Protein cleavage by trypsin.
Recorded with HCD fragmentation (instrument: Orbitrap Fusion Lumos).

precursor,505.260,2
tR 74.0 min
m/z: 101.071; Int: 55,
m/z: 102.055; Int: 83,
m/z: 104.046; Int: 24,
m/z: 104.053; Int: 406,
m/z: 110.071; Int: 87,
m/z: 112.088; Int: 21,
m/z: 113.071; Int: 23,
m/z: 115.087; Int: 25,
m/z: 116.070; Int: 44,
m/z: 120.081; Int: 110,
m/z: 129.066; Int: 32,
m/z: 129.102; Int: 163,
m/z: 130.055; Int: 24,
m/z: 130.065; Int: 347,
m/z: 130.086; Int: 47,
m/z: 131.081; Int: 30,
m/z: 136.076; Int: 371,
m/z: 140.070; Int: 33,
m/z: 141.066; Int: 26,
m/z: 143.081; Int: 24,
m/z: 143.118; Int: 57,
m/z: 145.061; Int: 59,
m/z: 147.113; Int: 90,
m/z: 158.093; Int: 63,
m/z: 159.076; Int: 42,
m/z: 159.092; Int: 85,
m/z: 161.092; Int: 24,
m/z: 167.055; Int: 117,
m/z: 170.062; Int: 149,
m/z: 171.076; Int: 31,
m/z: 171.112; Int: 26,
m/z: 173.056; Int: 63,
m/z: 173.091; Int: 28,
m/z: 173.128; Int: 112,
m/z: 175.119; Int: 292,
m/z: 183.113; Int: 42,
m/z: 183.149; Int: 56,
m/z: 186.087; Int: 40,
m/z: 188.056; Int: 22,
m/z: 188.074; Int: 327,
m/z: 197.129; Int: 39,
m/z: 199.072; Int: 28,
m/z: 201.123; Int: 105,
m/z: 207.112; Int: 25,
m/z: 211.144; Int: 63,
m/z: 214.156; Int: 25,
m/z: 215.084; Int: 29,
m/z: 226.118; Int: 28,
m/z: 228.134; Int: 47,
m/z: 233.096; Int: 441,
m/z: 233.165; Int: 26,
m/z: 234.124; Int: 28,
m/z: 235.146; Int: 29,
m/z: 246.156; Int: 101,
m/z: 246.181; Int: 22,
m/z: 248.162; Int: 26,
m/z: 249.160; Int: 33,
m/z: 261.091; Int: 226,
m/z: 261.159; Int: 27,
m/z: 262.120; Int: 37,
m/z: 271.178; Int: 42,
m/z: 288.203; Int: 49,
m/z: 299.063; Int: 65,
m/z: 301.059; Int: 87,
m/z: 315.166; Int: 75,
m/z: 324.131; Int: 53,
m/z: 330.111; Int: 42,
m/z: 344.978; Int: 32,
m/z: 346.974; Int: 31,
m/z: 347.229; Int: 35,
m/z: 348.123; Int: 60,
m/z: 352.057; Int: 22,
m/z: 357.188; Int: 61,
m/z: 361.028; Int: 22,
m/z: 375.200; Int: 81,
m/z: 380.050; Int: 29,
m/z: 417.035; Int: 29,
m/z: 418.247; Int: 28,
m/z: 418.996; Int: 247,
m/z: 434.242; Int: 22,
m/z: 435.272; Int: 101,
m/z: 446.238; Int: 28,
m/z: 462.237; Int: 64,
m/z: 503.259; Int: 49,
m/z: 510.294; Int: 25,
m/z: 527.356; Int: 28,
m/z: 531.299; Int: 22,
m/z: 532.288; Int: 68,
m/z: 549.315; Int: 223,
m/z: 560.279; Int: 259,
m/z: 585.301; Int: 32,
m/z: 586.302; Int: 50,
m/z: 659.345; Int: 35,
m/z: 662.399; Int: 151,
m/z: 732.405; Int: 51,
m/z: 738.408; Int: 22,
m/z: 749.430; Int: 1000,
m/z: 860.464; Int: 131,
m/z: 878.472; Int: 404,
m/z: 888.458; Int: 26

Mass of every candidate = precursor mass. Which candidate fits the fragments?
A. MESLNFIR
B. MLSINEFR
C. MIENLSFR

Answer: A, MESLNFIR. Per candidate, the matched b and y ions number 9 for A, 2 for B and 2 for C.

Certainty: 99%
Ions assigned: 102.06 = imm(E) | 104.05 = imm(M) | 112.09 = imm(R-NH3) | 120.08 = imm(F) | 158.09 = y1-NH3 | 173.13 = internal SL-CO | 175.12 = y1 | 183.11 = internal SL-H2O | 201.12 = internal SL | 228.13 = internal LN | 233.10 = a2 | 233.17 = internal FI-CO | 234.12 = internal NF-CO | 261.09 = b2 | 261.16 = internal FI | 262.12 = internal NF | 271.18 = y2-NH3 | 288.20 = y2 | 315.17 = internal SLN | 330.11 = b3-H2O | 348.12 = b3 | 418.25 = y3-NH3 | 435.27 = y3 | 462.24 = internal SLNF | 532.29 = y4-NH3 | 549.32 = y4 | 662.40 = y5 | 732.41 = y6-NH3 | 749.43 = y6 | 860.46 = y7-H2O | 878.47 = y7